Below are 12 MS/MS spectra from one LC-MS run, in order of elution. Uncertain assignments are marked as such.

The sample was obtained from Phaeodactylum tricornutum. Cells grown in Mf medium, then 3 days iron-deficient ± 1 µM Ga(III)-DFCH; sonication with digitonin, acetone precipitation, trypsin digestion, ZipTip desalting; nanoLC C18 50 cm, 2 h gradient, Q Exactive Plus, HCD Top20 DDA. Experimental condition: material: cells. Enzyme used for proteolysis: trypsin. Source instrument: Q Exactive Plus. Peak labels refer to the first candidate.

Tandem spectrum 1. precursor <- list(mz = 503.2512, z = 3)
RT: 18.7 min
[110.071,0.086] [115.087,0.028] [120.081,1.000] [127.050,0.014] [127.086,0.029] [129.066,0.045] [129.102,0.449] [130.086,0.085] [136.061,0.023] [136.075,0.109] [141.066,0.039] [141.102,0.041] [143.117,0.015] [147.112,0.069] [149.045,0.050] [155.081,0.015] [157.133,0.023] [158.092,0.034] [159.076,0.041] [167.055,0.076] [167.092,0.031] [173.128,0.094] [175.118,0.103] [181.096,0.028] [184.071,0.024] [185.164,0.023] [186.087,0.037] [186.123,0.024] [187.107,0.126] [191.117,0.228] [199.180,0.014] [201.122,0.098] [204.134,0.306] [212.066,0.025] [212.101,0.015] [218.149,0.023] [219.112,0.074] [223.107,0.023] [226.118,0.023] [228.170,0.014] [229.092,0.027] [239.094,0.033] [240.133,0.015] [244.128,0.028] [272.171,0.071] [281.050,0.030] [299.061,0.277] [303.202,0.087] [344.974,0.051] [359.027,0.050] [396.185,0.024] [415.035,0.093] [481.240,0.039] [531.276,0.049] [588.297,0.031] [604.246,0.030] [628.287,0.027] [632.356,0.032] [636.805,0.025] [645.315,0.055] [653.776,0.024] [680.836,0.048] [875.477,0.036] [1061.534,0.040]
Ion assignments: 120.081 is Imm-F | 129.102 is y1-H2O+ | 191.117 is a2+ | 130.086 is y1-NH3+ | 219.112 is b2+ | 147.112 is y1+ | 645.315 is y11++ | 531.276 is y9++ | 680.836 is y12++ | 1061.534 is y9+ | 875.477 is y7+ | 632.356 is y5+ | 588.297 is y10++ | 636.805 is y11-NH3++ | 228.170 is y2-H2O+
Ranking:
#1 FANNGEDKE[+57.0215]SLVK (prob. 40%)
#2 FANNGEDKESLVK[+57.0215] (prob. 20%)
The fragments leave the site open.

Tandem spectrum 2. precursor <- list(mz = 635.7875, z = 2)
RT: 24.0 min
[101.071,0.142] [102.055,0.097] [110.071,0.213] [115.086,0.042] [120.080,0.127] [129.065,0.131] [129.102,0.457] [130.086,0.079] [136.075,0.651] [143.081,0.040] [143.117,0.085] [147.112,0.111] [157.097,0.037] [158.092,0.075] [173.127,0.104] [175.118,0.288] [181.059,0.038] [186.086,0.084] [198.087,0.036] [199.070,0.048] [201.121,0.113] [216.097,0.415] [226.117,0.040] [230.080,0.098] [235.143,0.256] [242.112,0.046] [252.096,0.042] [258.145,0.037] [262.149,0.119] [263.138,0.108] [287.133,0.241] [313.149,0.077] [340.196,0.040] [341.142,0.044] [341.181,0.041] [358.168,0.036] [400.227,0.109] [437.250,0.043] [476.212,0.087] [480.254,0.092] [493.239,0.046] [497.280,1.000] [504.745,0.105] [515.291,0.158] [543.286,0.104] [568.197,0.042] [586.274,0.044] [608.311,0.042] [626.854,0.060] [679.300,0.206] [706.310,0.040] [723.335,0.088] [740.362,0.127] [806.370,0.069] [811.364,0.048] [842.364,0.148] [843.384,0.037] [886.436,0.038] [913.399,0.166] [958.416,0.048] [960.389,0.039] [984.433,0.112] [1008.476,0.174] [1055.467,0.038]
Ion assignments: 136.075 is Imm-Y | 129.102 is y1-H2O+ | 216.097 is b2+ | 287.133 is b3+ | 679.300 is y5+ | 913.399 is y7+ | 842.364 is y6+ | 101.071 is Imm-Q | 984.433 is y8+ | 147.112 is y1+ | 102.055 is Imm-E | 476.212 is y3-NH3+ | 130.086 is y1-NH3+ | 199.070 is b2-NH3+ | 493.239 is y3+ | 341.142 is b4-NH3+ | 568.197 is YGEW[+31.9898] internal | 1055.467 is y9+ | 258.145 is y2-NH3+ | 198.087 is b2-H2O+ | 358.168 is b4+
Ranking:
#1 TNAAAYGEW[+31.9898]QK (prob. 90%)

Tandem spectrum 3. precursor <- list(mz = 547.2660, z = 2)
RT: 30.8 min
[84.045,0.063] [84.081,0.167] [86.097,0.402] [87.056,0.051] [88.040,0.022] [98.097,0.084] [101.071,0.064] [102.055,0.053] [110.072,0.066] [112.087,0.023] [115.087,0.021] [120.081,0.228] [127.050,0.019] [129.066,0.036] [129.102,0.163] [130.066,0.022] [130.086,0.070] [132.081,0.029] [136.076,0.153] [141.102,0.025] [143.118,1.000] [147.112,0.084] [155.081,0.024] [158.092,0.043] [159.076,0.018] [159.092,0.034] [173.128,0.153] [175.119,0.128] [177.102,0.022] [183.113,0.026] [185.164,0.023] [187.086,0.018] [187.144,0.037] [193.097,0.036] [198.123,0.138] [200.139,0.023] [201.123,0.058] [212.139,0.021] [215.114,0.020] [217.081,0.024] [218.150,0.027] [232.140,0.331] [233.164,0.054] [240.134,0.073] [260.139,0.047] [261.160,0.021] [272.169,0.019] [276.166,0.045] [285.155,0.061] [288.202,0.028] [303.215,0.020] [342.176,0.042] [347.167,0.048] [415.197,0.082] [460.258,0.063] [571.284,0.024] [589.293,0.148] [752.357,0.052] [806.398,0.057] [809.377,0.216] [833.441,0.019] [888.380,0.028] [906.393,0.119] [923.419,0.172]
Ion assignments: 143.118 is a1+ | 86.097 is Imm-L/I | 232.140 is y2+ | 809.377 is y7+ | 923.419 is y8+ | 136.076 is Imm-Y | 589.293 is y5+ | 175.119 is y1+ | 906.393 is y8-NH3+ | 84.045 is Imm-E-H2O | 285.155 is b2+ | 102.055 is Imm-E | 752.357 is y6+ | 87.056 is Imm-N | 347.167 is y3+ | 158.092 is y1-NH3+ | 342.176 is b3+ | 571.284 is y5-H2O+ | 112.087 is Imm-R-NH3 | 88.040 is Imm-D | 215.114 is y2-NH3+
Ranking:
#1 [+57.0215]-LNGYELDGR (prob. 90%)

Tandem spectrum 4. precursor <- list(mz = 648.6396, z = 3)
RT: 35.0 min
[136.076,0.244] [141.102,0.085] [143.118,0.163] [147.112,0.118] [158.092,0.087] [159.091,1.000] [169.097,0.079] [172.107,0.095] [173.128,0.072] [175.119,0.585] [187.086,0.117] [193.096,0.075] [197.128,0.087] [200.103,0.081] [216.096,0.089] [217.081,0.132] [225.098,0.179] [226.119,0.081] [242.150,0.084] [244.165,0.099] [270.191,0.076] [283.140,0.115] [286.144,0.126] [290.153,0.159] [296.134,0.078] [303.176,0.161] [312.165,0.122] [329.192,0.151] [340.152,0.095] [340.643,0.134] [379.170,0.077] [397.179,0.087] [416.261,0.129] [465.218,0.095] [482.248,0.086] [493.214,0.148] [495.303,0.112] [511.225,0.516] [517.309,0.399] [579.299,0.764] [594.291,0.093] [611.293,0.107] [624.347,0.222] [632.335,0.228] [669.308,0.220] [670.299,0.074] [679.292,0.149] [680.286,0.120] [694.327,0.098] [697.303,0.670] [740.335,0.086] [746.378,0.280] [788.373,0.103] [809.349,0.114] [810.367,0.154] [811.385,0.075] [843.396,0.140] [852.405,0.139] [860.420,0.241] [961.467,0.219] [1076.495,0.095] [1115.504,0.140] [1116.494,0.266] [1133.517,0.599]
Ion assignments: 159.091 is Imm-W | 697.303 is b6+ | 1133.517 is y10+ | 175.119 is y1+ | 511.225 is b5+ | 517.309 is y4+ | 746.378 is y6+ | 1116.494 is y10-NH3+ | 860.420 is y7+ | 632.335 is y5+ | 669.308 is a6+ | 961.467 is y8+ | 225.098 is b2+ | 303.176 is y2+ | 679.292 is b6-H2O+ | 493.214 is b5-H2O+ | 843.396 is y7-NH3+ | 1115.504 is y10-H2O+ | 340.643 is b6-NH3++ | 217.081 is DT internal | 416.261 is y3+ | 340.152 is b6-H2O++ | 1076.495 is y9+ | 216.096 is TN internal | 158.092 is y1-NH3+ | 397.179 is b4+ | 242.150 is LQ internal | 296.134 is b3+ | 379.170 is b4-H2O+
Ranking:
#1 HSATNWLGDTNNDTLQR picked at isotope +1 (prob. 99%)

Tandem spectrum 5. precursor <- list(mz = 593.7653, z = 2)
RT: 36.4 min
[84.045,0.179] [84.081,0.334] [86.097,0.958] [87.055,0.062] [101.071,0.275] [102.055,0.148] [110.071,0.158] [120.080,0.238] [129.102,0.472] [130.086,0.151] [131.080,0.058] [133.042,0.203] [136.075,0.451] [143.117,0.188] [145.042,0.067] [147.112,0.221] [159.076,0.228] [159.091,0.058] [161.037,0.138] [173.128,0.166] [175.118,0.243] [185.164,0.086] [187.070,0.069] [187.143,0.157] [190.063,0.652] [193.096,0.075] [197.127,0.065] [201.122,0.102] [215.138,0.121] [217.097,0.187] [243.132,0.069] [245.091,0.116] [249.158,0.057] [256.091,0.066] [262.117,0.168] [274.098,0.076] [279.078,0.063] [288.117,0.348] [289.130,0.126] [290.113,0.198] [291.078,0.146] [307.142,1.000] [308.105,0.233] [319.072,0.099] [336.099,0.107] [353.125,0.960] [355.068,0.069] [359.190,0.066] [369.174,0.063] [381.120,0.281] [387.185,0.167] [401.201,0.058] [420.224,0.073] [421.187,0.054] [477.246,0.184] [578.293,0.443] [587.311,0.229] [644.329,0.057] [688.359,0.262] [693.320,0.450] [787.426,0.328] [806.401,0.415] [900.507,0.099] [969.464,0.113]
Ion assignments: 307.142 is y2+ | 353.125 is a2+ | 86.097 is Imm-L/I | 190.063 is a1+ | 129.102 is y1-H2O+ | 136.075 is Imm-Y | 693.320 is y6+ | 578.293 is y5+ | 806.401 is y7+ | 84.081 is Imm-K-NH3 | 381.120 is b2+ | 159.076 is TG internal | 147.112 is y1+ | 133.042 is Imm-C(cam) | 290.113 is y2-NH3+ | 477.246 is y4+ | 387.185 is IDTG internal | 130.086 is y1-NH3+ | 289.130 is y2-H2O+ | 969.464 is y8+ | 420.224 is y3+ | 131.080 is TG-CO internal
Ranking:
#1 [+57.0215]-C[+57.0215]YIDTGIC[+57.0215]K (prob. 75%)

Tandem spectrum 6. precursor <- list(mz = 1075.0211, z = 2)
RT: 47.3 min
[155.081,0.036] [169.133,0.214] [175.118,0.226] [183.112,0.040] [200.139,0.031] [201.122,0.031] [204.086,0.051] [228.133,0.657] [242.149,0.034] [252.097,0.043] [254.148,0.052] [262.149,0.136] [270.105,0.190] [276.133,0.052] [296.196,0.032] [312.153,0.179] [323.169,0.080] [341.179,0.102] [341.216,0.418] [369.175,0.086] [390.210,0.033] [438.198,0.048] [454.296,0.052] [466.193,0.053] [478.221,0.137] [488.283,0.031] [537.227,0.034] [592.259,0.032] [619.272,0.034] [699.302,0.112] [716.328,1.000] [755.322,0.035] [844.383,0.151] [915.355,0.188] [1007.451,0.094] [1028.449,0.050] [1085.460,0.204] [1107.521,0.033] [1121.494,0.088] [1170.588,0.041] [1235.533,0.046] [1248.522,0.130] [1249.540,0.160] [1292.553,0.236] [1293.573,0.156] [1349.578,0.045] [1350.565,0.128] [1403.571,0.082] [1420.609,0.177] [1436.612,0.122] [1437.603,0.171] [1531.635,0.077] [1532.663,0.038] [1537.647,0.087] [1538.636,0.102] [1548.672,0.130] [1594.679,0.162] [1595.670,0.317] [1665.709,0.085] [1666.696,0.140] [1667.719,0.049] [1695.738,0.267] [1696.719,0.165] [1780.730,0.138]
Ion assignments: 716.328 is y6+ | 228.133 is b2+ | 341.216 is b3+ | 1695.738 is y14+ | 1292.553 is y11+ | 175.118 is y1+ | 1420.609 is y12+ | 844.383 is y7+ | 1548.672 is y13+ | 699.302 is y6-NH3+ | 1007.451 is y8+ | 1121.494 is y9+ | 1531.635 is y13-NH3+ | 454.296 is b4+ | 276.133 is FQ internal | 1235.533 is y10+ | 155.081 is PG internal | 619.272 is y5+ | 390.210 is y3+ | 488.283 is NIIF internal | 200.139 is a2+
Ranking:
#1 INIIFQQGNNYQPGD[+57.0215]SQR (prob. 70%)

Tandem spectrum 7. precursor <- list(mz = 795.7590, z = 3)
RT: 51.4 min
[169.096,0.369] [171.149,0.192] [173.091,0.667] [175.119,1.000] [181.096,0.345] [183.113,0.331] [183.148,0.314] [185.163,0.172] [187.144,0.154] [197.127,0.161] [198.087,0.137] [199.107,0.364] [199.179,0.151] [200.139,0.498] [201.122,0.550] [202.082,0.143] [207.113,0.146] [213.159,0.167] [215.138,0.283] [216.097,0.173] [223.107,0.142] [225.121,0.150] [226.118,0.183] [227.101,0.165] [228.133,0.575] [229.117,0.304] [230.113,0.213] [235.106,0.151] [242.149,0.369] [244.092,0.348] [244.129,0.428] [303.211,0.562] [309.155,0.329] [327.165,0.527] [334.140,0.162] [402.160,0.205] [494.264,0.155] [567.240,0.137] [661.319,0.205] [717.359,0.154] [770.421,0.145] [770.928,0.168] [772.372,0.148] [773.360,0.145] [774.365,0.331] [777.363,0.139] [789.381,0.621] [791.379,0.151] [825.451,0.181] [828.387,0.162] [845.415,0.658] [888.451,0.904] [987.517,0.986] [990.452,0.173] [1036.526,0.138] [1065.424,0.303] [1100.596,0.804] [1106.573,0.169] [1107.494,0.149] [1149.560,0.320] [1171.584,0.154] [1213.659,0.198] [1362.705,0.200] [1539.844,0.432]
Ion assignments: 987.517 is y8+ | 888.451 is y7+ | 1100.596 is y9+ | 845.415 is b8+ | 789.381 is y6+ | 228.133 is a3+ | 303.211 is y2+ | 327.165 is QPT internal | 1539.844 is y13+ | 169.096 is b2+ | 309.155 is QPT-H2O internal | 661.319 is y5+ | 825.451 is y14-H2O++ | 770.928 is y13++ M+1 | 828.387 is b8-NH3+ | 494.264 is y8++ | 717.359 is b7+ | 1171.584 is b11+ | 772.372 is y6-NH3+ | 770.421 is y13++
Ranking:
#1 APSSFNLQPTQIIVVQNEDRK picked at isotope +1 (prob. 99%)

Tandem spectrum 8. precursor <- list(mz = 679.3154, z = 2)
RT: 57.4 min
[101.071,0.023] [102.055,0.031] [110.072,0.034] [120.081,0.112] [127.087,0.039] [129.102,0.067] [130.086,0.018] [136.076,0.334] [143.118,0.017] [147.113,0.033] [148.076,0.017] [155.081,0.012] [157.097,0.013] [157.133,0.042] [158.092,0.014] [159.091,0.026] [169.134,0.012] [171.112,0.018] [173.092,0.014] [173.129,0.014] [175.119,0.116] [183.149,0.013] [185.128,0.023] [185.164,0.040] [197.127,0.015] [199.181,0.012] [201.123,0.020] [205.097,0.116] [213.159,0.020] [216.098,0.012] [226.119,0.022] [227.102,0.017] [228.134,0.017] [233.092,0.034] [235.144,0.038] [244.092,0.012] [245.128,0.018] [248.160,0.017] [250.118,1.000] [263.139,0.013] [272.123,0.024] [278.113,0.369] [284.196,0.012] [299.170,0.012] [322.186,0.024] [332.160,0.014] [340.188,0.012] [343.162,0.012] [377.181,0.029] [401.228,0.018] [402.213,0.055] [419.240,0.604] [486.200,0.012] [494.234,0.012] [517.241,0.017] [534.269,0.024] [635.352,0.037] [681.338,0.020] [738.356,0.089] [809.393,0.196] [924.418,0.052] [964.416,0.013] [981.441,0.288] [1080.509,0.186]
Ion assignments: 250.118 is a2+ | 419.240 is y3+ | 278.113 is b2+ | 136.076 is Imm-Y | 981.441 is y9+ | 809.393 is y7+ | 1080.509 is y10+ | 175.119 is y1+ | 205.097 is GF internal | 120.081 is Imm-F | 738.356 is y6+ | 129.102 is VG-CO internal | 402.213 is y3-NH3+ | 924.418 is y8+ | 235.144 is YV-CO internal | 377.181 is b3+ | 322.186 is y2+ | 534.269 is y4+ | 272.123 is VGD internal | 681.338 is y5+ | 401.228 is y3-H2O+ | 245.128 is PF internal | 517.241 is y4-NH3+ | 158.092 is y1-NH3+ | 263.139 is YV internal | 964.416 is y9-NH3+ | 157.097 is VG internal | 343.162 is VGDA internal | 244.092 is GDA internal
Ranking:
#1 [+57.0215]-GYVGDAGFDPFR (prob. 70%)

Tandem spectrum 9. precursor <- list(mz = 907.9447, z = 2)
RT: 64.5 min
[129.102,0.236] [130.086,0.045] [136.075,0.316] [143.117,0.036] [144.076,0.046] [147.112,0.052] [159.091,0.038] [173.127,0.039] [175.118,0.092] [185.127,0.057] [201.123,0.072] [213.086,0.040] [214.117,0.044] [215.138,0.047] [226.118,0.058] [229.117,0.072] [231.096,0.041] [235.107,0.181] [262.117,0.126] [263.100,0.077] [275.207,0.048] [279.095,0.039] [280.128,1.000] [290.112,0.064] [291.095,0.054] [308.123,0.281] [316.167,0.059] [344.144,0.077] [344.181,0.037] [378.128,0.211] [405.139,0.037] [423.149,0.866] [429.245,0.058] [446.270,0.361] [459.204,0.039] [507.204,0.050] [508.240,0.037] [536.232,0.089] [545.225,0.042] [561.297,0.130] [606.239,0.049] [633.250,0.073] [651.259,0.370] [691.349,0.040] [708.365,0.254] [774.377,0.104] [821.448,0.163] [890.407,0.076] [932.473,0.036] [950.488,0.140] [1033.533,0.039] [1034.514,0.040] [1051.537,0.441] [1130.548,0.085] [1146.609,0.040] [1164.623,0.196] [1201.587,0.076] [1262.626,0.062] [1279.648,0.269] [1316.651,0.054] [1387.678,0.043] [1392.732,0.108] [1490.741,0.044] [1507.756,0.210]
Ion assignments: 280.128 is a2+ | 423.149 is b3+ | 1051.537 is y9+ | 651.259 is b5+ | 446.270 is y4+ | 136.075 is Imm-Y | 308.123 is b2+ | 1279.648 is y11+ | 708.365 is y6+ | 129.102 is y1-H2O+ | 1507.756 is y13+ | 1164.623 is y10+ | 235.107 is FD-CO internal | 821.448 is y7+ | 950.488 is y8+ | 561.297 is y5+ | 1392.732 is y12+ | 536.232 is b4+ | 263.100 is FD internal | 344.144 is DLD internal | 633.250 is b5-H2O+ | 201.123 is DL-CO internal | 229.117 is DL internal | 290.112 is b2-H2O+ | 1262.626 is y11-NH3+ | 429.245 is y4-NH3+ | 147.112 is y1+ | 507.204 is YDLD internal | 275.207 is y2+ | 215.138 is IT internal | 130.086 is y1-NH3+ | 1490.741 is y13-NH3+ | 231.096 is TE internal | 1034.514 is y9-NH3+ | 213.086 is TE-H2O internal | 1146.609 is y10-H2O+ | 1033.533 is y9-H2O+ | 459.204 is DITE internal | 279.095 is YD internal | 405.139 is b3-H2O+ | 508.240 is a4+ | 344.181 is ITE internal | 932.473 is y8-H2O+
Ranking:
#1 [+57.0215]-SYDLDITEIFDGNKK (prob. 70%)

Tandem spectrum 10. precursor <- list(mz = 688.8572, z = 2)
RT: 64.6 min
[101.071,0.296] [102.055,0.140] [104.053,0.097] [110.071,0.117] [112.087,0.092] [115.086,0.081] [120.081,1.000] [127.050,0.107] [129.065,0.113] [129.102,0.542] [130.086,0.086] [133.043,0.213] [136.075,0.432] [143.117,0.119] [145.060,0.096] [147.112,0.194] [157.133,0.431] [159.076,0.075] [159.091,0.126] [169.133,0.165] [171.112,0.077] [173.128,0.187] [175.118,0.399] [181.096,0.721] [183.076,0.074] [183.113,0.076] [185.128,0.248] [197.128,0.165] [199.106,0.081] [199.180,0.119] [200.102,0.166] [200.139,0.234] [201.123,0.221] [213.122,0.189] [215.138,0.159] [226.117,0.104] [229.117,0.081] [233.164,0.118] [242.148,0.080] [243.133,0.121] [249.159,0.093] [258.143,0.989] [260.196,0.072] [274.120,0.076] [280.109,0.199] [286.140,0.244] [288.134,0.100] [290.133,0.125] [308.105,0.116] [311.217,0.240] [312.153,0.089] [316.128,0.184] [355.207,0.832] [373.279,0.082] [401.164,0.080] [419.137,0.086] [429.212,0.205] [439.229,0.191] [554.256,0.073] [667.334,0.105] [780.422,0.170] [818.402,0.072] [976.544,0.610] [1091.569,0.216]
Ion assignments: 258.143 is a2+ | 976.544 is y8+ | 136.075 is Imm-Y | 175.118 is y1+ | 286.140 is b2+ | 1091.569 is y9+ | 439.229 is y3+ | 780.422 is y6+ | 667.334 is y5+ | 145.060 is a1+ | 112.087 is Imm-R-NH3 | 312.153 is DPV internal | 401.164 is b3+ | 554.256 is y4+
Ranking:
#1 [+57.0215]-DIDPVLLDTYR (prob. 40%)
#2 D[+57.0215]IDPVLLDTYR (prob. 30%)
The fragments leave the site open.

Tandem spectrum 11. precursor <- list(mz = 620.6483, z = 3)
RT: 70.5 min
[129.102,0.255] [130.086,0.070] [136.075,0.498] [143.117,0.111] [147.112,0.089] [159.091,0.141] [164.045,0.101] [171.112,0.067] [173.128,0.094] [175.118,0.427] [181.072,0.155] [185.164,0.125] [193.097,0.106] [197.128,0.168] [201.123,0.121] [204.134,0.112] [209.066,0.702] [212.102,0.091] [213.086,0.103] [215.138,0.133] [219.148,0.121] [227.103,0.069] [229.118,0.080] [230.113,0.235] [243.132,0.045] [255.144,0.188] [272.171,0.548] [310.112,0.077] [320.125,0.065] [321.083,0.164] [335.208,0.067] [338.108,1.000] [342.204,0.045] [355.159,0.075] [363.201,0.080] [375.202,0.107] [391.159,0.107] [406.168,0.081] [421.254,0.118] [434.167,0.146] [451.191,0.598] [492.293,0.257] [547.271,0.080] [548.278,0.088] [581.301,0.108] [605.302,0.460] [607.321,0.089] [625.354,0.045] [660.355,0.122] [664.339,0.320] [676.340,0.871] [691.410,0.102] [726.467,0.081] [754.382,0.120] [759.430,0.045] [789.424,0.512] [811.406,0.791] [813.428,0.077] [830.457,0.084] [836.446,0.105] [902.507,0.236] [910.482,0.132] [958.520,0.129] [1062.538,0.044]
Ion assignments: 811.406 is y6+ | 136.075 is Imm-Y | 175.118 is y1+ | 664.339 is y5+ | 492.293 is y4+ | 129.102 is a2+ | 910.482 is y7+ | 421.254 is y3+ | 581.301 is b8-H2O+ | 391.159 is FD[+57.0215]A internal
Ranking:
#1 VGLGGGASYSTVFD[+57.0215]AFVR (prob. 40%)

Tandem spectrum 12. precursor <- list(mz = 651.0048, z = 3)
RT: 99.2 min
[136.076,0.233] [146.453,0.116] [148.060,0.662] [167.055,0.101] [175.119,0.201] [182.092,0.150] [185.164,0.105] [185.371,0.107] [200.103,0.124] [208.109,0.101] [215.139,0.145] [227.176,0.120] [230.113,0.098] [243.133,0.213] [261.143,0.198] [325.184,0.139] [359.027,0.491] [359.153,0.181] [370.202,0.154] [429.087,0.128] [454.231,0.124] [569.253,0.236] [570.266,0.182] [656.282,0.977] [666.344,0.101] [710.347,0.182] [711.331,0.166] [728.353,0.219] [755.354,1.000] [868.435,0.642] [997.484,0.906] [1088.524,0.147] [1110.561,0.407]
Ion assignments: no assignments
Ranking: not identified